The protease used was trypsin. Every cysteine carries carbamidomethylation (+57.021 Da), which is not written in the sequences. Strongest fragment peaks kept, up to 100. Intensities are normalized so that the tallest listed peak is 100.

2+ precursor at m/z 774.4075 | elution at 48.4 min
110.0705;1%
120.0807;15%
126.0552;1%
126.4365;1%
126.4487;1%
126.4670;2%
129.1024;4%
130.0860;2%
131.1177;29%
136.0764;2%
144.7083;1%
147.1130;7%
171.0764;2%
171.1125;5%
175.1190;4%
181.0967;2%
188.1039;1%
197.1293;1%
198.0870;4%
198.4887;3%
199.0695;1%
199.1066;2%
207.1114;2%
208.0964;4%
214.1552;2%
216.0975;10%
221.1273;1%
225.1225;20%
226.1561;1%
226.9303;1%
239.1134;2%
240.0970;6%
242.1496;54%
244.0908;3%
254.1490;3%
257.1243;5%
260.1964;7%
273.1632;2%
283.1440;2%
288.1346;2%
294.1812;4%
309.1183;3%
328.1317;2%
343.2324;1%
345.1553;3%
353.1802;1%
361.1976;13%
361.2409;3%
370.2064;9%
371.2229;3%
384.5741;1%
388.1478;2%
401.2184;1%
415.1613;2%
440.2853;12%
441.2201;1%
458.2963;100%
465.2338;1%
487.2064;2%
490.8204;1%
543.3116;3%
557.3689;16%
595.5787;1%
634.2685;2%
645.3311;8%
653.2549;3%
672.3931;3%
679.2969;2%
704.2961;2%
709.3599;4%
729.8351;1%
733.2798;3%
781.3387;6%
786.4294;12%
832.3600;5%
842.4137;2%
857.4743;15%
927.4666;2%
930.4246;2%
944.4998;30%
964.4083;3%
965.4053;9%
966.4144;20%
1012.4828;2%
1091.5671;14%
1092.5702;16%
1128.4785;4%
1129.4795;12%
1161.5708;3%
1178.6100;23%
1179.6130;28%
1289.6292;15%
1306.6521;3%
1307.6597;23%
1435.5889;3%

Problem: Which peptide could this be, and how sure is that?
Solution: LQQSFSANDVPTLK - 99%

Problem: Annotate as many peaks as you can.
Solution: 147.1130 (y1+) | 260.1964 (y2+) | 361.2409 (y3+) | 458.2963 (y4+) | 557.3689 (y5+) | 672.3931 (y6+) | 786.4294 (y7+) | 857.4743 (y8+) | 944.4998 (y9+) | 1091.5671 (y10+) | 1178.6100 (y11+) | 1306.6521 (y12+) | 242.1496 (b2+) | 370.2064 (b3+) | 129.1024 (y1-H2O+) | 130.0860 (y1-NH3+) | 343.2324 (y3-H2O+) | 440.2853 (y4-H2O+) | 927.4666 (y9-NH3+) | 1161.5708 (y11-NH3+) | 1289.6292 (y12-NH3+) | 645.3311 (y12-NH3++) | 709.3599 (y13-NH3++) | 225.1225 (b2-NH3+) | 353.1802 (b3-NH3+) | 214.1552 (a2+) | 171.1125 (internal-PT-CO) | 181.0967 (internal-PT-H2O) | 188.1039 (internal-QS-CO) | 197.1293 (internal-VP) | 198.0870 (internal-QS-H2O) | 199.1066 (internal-PT) | 216.0975 (internal-QS) | 257.1243 (internal-QQ) | 388.1478 (internal-SAND) | 120.0807 (imm(F)) | 1092.5702 (y10+ isotope) | 1179.6130 (y11+ isotope)

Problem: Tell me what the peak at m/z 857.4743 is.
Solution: m/z 857.4743 represents y8+, namely the last 8 residues (ANDVPTLK), charge 1+.

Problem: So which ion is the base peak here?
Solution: The signal at m/z 458.2963 is annotated y4+: the last 4 residues (PTLK), charge 1+.